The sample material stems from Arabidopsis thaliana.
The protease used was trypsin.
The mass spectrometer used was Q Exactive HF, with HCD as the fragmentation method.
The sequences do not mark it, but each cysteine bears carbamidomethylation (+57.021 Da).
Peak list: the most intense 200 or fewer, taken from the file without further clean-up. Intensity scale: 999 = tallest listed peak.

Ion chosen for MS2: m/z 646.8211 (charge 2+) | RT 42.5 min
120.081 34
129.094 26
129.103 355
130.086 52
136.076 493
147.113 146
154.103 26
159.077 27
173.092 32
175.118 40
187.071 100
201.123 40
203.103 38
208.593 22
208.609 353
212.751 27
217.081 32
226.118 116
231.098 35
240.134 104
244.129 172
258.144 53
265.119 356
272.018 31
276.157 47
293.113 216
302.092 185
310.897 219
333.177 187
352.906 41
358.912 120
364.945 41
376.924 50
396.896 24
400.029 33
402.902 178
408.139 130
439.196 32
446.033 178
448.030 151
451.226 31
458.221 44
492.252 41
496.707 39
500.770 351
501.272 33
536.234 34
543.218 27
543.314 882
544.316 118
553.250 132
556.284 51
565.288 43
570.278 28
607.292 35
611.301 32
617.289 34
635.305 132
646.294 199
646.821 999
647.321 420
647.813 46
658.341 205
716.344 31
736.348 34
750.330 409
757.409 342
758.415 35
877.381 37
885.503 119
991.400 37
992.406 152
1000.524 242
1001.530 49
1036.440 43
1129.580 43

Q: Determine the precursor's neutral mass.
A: It comes to 1291.628 Da, via (m/z − 1.00728) × 2.

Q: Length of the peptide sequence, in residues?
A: It has 11 residues.

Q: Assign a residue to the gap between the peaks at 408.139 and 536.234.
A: The spacing of 128.095 matches lysine (K), whose residue mass is 128.095.

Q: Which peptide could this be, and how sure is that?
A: YEDKVDPLGEK 0.99

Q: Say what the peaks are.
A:
129.10 y1-18
130.09 y1-17
136.08 imm. Y
147.11 y1
159.08 internal-GE-28
187.07 internal-GE
244.13 internal-DK
258.14 y2-18
265.12 a2
276.16 y2
293.11 b2
333.18 y3
408.14 b3
458.22 internal-DKVD
492.25 y9-17(2+)
500.77 y9(2+)
501.27 y9(2+) 13C
536.23 b4
543.31 y5
544.32 y5 13C
556.28 y10-18(2+)
565.29 y10(2+)
617.29 b5-18
635.31 b5
646.82 p(2+)
647.32 p(2+) 13C
658.34 y6
750.33 b6
757.41 y7
758.42 y7 13C
885.50 y8
1000.52 y9
1001.53 y9 13C
1129.58 y10

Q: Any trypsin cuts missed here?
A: After K4; 1 in total.

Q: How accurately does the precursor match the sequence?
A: The computed m/z is 646.8221; the error is therefore -1.5 ppm.